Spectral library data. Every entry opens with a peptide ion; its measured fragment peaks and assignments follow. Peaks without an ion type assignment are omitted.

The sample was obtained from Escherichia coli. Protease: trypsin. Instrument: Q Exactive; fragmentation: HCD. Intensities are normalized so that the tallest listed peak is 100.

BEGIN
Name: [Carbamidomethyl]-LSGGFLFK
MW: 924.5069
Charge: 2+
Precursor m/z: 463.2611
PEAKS
84.081 : 7 "imm K-NH3"
86.097 : 38 "imm L/I"
120.081 : 28 "imm F"
129.102 : 11 "y1-H2O"
130.086 : 6 "y1-NH3"
143.118 : 100 "a1"
147.113 : 10 "y1"
171.113 : 1 "b1"
202.082 : 2 "internal-SGG"
230.150 : 2 "a2"
233.165 : 3 "internal-FL-CO"
240.133 : 1 "b2-H2O"
258.144 : 2 "b2"
261.160 : 1 "internal-FL"
262.117 : 6 "internal-GGF"
276.170 : 2 "y2-H2O"
294.181 : 13 "y2"
318.182 : 2 "internal-GFL"
349.150 : 6 "internal-SGGF"
372.189 : 2 "b4"
375.203 : 2 "internal-GGFL"
407.265 : 4 "y3"
611.348 : 2 "y5"
668.375 : 6 "y6"
755.408 : 7 "y7"
END
Posterior probability: 90%